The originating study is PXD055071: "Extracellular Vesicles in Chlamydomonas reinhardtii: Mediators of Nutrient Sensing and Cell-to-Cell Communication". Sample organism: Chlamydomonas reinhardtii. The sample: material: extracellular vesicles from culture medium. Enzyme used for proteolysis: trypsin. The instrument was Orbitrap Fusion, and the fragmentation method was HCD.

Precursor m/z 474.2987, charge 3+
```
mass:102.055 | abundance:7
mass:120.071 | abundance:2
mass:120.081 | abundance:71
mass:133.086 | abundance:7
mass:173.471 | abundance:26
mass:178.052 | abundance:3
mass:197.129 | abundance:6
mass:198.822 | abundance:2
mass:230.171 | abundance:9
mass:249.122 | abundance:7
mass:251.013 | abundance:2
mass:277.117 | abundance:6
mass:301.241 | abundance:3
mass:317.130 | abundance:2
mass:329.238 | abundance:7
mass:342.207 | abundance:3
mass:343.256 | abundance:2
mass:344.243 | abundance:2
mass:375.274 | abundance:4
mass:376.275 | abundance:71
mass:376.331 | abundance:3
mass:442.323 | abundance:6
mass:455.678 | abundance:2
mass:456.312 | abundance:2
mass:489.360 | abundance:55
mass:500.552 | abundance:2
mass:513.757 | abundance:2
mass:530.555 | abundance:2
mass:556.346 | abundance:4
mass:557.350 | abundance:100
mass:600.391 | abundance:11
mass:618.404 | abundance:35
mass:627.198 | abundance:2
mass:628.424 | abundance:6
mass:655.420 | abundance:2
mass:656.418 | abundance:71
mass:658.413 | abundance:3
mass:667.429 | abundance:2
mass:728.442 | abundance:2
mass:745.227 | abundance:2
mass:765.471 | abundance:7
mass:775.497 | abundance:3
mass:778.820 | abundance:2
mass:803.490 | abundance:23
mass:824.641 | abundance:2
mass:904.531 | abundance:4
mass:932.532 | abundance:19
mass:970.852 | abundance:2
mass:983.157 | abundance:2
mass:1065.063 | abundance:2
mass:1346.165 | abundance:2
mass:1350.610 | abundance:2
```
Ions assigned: 376.275 y1 | 489.360 y2 | 618.404 y3 | 765.471 y4 | 329.238 b1 | 442.323 b2 | 557.350 b3 | 656.418 b4 | 803.490 b5 | 932.532 b6 | 600.391 y3-H2O | 301.241 a1 | 628.424 a4 | 775.497 a5 | 904.531 a6 | 249.122 internal-FE-CO | 277.117 internal-FE | 102.055 imm E | 120.081 imm F | 230.171 whole tag
Best match: (+229.16)-VLDVFEIK(+229.16)
ID confidence: confident
Also possible: none found
Modifications: a TMT 6/10/11-plex tag on the N-terminus and a TMT 6/10/11-plex tag on K8
Calculated monoisotopic mass: 1419.8743 Da
Mass error: -0.0 ppm
Matched intensity: 83%
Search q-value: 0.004
From protein: Dynamin-related GTPase (CHLRE_05g245950v5, A0A2K3DS62)
Species: Chlamydomonas reinhardtii
Precursor neutral mass: 1419.874 Da